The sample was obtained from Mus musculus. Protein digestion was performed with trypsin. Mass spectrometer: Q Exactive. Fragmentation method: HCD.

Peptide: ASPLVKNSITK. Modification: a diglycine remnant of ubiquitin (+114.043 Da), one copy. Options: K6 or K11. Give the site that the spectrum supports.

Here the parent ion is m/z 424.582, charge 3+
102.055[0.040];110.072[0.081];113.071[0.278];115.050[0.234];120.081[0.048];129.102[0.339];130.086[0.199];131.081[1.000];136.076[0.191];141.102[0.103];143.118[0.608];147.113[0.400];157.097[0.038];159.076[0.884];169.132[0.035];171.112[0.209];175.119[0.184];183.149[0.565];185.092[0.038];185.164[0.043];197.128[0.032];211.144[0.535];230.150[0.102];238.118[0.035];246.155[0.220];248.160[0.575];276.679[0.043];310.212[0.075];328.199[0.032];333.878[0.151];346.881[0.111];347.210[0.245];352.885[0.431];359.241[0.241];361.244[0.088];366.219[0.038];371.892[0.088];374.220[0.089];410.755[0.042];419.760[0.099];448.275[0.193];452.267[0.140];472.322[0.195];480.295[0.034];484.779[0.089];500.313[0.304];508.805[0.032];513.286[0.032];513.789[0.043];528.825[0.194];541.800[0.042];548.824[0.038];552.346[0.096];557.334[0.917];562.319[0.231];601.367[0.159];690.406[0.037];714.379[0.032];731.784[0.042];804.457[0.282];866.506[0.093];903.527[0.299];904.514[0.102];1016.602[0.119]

Localized to K6: ASPLVK(+114.04)NSITK. Localization to K6 is in line with y1 at 147.113, y2 at 248.160 and y4 at 448.275; localization to K11 is not.

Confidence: high, 99%
Annotation: 129.102 (y1-H2O) | 130.086 (y1-NH3) | 131.081 (a2) | 147.113 (y1) | 157.097 (SP-CO internal) | 159.076 (b2) | 183.149 (PL-CO internal) | 185.092 (SP internal) | 211.144 (PL internal) | 230.150 (y2-H2O) | 238.118 (b3-H2O) | 248.160 (y2) | 310.212 (PLV internal) | 361.244 (y3) | 371.892 (y9³⁺) | 448.275 (y4) | 452.267 (y7²⁺) | 508.805 (y8²⁺) | 548.824 (y9-NH3²⁺) | 552.346 (PLVK(+114.04) internal) | 557.334 (y9²⁺) | 562.319 (y5) | 804.457 (y6) | 903.527 (y7) | 1016.602 (y8)